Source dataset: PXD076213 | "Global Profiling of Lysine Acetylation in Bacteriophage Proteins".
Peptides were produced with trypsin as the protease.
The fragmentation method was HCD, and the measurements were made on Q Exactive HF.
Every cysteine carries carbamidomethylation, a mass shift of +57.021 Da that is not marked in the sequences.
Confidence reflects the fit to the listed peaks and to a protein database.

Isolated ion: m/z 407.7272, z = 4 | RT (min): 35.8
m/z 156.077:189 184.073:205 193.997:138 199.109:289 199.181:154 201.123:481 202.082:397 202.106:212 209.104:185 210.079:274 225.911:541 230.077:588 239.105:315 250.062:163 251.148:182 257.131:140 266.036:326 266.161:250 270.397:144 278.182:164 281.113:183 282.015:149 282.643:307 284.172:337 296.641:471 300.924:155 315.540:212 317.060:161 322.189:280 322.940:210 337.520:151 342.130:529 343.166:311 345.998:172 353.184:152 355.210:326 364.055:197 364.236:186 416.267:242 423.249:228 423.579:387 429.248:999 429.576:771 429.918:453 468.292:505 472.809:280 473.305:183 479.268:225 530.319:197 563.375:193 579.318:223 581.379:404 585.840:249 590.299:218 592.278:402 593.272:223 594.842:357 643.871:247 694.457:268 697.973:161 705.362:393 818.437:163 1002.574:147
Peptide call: NDLPEDIHLIIAHK - 99%
Chemical formula: C73H118N20O22; Theoretical neutral mass: 1626.8730 Da; Backbone bonds with an ion: 11 of 13; Observed mass: 1626.880 Da; Stretches of unproven order: N1-D2, H13-K14
Peak annotations: y2 = 284.172; y3 = 355.210; y4 = 468.292; y5 = 581.379; y6 = 694.457; y7^2+ = 416.267; y8^2+ = 472.809; y8^3+ = 315.540; y9^2+ = 530.319; y10^2+ = 594.842; y11^3+ = 429.248; y11^4+ = 322.189; b2 = 230.077; b3 = 343.166; y2-H2O = 266.161; y10-H2O^2+ = 585.840; a2 = 202.082; int PED = 342.130; int IHL = 364.236; int PEDIH = 592.278; int PEDIHL = 705.362